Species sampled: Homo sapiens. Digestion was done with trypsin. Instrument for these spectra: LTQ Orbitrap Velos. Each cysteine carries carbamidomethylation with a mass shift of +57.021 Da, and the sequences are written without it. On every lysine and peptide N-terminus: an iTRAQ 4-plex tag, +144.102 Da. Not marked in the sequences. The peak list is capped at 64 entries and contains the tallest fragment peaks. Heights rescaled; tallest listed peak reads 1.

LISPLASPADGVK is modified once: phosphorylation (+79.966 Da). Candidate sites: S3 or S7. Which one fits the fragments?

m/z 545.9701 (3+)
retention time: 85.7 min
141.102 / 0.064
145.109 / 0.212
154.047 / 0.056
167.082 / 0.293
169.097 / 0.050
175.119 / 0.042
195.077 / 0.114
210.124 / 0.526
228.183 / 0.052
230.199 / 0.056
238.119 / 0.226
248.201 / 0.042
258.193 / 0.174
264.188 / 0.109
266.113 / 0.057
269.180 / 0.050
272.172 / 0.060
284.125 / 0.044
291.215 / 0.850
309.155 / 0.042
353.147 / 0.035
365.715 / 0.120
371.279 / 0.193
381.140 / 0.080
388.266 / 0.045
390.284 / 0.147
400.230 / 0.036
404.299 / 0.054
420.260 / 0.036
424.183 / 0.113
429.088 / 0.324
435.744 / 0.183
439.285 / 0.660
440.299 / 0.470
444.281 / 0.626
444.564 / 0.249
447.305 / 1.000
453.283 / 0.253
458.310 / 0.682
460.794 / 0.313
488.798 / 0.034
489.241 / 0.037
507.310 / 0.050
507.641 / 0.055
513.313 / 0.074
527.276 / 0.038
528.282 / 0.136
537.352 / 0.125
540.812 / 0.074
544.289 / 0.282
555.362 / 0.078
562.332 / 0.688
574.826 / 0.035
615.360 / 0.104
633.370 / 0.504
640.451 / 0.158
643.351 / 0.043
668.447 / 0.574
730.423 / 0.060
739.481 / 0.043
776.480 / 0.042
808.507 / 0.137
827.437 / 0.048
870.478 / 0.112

So it is S7: LISPLAS(+79.97)PADGVK. The fragment evidence, b_3 at 458.310, b_4 at 555.362 and b_5 at 668.447, agrees with S7 but not with S3.

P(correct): 99%
Fragment matches:
  291.215 y_1
  390.284 y_2
  447.305 y_3
  562.332 y_4
  633.370 y_5
  730.423 y_6
  365.715 y_6^2
  258.193 b_1
  371.279 b_2
  458.310 b_3
  555.362 b_4
  668.447 b_5
  739.481 b_6
  615.360 y_5-H2O
  400.230 y_7-H3PO4^2
  870.478 y_8-H3PO4
  435.744 y_8-H3PO4^2
  540.812 y_10-H3PO4^2
  440.299 b_3-H2O
  537.352 b_4-H2O
  808.507 b_7-H3PO4
  230.199 a_1
  640.451 a_5
  513.313 p-H3PO4^3
  141.102 int(PA-CO)
  169.097 int(PA)
  284.125 int(PAD)
  145.109 whole tag